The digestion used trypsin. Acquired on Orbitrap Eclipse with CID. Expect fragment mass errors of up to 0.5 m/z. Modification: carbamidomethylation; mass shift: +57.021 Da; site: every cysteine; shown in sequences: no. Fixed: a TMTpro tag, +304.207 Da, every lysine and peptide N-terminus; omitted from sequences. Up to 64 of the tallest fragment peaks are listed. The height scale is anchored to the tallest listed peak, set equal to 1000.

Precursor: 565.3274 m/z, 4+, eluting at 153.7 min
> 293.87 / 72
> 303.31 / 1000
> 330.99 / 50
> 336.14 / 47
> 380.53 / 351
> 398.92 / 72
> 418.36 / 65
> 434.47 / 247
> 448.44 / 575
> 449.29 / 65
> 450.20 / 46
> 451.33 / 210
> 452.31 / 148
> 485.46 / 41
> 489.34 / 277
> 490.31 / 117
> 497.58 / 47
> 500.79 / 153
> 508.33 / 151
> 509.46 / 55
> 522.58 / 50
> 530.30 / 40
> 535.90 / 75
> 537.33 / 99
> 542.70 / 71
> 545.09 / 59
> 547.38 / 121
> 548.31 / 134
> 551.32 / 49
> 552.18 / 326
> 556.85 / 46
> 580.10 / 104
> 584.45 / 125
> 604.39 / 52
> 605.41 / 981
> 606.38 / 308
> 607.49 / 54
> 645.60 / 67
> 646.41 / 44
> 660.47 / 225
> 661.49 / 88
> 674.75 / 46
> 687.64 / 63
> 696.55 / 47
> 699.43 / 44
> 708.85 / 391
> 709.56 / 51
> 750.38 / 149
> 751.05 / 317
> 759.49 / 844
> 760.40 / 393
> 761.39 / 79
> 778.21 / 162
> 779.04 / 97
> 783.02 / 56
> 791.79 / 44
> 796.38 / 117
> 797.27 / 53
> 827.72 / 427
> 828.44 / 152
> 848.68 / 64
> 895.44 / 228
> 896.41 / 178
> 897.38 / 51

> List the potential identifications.
ELLVPLTSSM[+15.9949]YVPGK (confidence 0.99)

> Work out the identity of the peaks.
* 303.31 = y3 2+
* 434.47 = y5 2+
* 451.33 = y1
* 508.33 = y2
* 509.46 = y2 isotope
* 535.90 = b7 2+
* 547.38 = b2
* 551.32 = y7 2+
* 605.41 = y3
* 606.38 = y3 isotope
* 660.47 = b3
* 661.49 = b3 isotope
* 696.55 = b10 2+
* 750.38 = y11 2+
* 759.49 = b4
* 760.40 = b4 isotope
* 778.21 = b11 2+
* 827.72 = b12 2+

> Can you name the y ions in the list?
y1, y2, y3, y5, y7 and y11.

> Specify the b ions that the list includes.
b2, b3, b4, b7, b10, b11 and b12.